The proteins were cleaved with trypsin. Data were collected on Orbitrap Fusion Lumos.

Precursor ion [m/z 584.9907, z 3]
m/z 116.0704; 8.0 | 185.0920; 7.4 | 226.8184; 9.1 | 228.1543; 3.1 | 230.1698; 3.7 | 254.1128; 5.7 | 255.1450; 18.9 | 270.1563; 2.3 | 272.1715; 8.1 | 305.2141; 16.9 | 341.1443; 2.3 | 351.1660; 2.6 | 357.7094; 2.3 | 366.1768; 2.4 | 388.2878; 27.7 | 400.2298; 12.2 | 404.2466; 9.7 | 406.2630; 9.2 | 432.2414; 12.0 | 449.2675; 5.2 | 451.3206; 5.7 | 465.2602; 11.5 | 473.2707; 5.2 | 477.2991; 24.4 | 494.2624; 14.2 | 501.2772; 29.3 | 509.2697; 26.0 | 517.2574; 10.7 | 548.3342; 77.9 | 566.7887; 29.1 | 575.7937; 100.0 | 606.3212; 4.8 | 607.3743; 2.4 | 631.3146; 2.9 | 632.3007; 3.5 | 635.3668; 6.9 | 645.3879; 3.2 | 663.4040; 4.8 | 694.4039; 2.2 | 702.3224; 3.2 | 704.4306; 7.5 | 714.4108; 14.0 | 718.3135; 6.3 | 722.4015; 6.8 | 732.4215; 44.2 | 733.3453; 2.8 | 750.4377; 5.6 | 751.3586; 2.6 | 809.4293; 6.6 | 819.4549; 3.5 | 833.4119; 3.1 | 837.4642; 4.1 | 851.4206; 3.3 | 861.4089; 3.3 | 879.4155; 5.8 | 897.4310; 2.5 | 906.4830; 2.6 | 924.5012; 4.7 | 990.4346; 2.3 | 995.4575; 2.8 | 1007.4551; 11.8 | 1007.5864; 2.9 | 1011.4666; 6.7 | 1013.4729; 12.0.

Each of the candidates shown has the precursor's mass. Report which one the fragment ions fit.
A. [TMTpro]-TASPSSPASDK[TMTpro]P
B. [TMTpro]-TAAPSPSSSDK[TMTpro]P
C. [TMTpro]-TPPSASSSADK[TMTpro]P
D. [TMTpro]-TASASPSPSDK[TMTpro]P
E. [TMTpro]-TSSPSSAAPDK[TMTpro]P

[TMTpro]-TAAPSPSSSDK[TMTpro]P, labeled B. Count of matched b and y ions: 6 for A, 11 for B, 4 for C, 9 for D and 4 for E.

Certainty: almost certain, 99%
Annotated peaks: 116.0704: y1, 305.2141: tag ion, 406.2630: b1, 477.2991: b2, 548.3342: b3, 635.3668: internal-SDK[TMTpro], 645.3879: b4, 663.4040: y3, 704.4306: a5, 714.4108: b5-18, 722.4015: internal-SSDK[TMTpro], 732.4215: b5, 750.4377: y4, 819.4549: b11^2+, 837.4642: y5, 906.4830: y6-18, 924.5012: y6